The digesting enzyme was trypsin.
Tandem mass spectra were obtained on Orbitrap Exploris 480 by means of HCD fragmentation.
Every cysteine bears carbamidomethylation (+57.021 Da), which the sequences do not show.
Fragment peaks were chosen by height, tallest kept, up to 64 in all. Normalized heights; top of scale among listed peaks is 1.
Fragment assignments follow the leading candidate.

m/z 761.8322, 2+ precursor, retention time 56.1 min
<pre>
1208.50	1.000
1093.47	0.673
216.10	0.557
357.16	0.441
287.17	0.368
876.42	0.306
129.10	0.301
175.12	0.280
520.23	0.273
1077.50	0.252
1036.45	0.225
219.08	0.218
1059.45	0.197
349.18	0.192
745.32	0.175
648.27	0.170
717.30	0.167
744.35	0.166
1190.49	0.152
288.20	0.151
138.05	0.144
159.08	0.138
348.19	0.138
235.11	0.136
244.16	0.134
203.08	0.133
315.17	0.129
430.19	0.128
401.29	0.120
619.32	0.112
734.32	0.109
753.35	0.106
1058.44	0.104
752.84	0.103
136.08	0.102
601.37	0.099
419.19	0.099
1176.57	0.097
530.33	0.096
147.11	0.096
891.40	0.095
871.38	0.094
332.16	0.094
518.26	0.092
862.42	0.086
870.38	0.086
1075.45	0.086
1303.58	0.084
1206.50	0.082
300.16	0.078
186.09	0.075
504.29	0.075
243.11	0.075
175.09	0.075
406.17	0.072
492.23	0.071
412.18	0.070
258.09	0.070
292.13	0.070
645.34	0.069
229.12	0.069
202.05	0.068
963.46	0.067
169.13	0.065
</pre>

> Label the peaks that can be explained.
y1 at 175.12, y2 at 288.20, y3 at 401.29, y4 at 530.33, y5 at 601.37, y7 at 876.42, y8 at 1036.45, y9 at 1093.47, y10 at 1208.50, b2 at 159.08, b3 at 216.10, b4 at 315.17, b5 at 430.19, y10-H2O at 1190.49, b5-H2O at 412.18, a4 at 287.17

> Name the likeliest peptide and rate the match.
TGGVDGCDCAEILR
Match confidence: confident, 99%

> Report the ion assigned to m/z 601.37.
That peak, m/z 601.37, is y5: the last 5 residues (AEILR), charge 1+.

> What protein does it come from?
Alcohol dehydrogenase (KQP74_12480, A0AB38U7C4, Bacteroides thetaiotaomicron), residues 288 to 301; it is shared, with other genes numbering 7.